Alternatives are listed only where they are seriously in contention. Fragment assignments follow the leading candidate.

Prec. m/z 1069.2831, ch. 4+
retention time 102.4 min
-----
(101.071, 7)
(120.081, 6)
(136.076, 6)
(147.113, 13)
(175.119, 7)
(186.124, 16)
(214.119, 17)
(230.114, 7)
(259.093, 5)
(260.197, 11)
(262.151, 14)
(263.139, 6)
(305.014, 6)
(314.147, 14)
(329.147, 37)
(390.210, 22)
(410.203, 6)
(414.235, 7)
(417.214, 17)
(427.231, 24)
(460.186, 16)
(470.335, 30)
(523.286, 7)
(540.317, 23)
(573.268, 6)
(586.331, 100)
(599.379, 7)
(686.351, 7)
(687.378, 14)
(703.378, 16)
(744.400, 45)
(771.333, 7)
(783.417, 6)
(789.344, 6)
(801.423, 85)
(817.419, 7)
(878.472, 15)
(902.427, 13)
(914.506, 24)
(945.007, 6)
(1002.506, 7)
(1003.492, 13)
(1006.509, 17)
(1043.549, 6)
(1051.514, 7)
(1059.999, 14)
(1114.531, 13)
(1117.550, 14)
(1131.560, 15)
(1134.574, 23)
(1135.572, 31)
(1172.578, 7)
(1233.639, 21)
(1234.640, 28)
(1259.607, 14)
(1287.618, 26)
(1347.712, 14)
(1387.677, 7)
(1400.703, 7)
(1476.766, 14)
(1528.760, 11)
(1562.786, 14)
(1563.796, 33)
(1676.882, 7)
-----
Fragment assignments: a1 at 101.071, imm. Y at 136.076, y1 at 175.119, internal-TQ at 230.114, internal-EE at 259.093, y2 at 262.151, b3 at 314.147, y3 at 390.210, b4-NH3 at 410.203, internal-LTAQ at 414.235, b4 at 427.231, b5-NH3 at 523.286, b5 at 540.317, y5 at 586.331, b6-NH3 at 686.351, y6 at 687.378, b6 at 703.378, y7 at 744.400, y8-H2O at 783.417, y8 at 801.423, b7 at 817.419, y9 at 914.506, b8 at 1003.492, y10 at 1043.549, b9-NH3 at 1114.531, b9 at 1131.560, b11 at 1259.607, y12 at 1287.618, b12 at 1387.677, y13 at 1400.703, y14 at 1528.760, y31-H2O++ at 1562.786
Likeliest peptide: QGQIIYNWQGAQSTQDEVAASAILTAQLDEELGGTPVQSR isolated at M+1
Conf.: highly likely
Other contenders: none close
PTMs: none; Molecular formula: C183H290N52O66; Calculated mass: 4272.0935 Da; Intensity explained: 55%; Protein: Gelsolin (GSN, P06396); Protein positions: 486-525; Species: Homo sapiens

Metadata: The biological material was derived from Homo sapiens. Experimental condition: material: kidney tissue; method: LC-MS/MS, Q Exactive HF. Digestion protease: trypsin. Peptide fragmentation: HCD.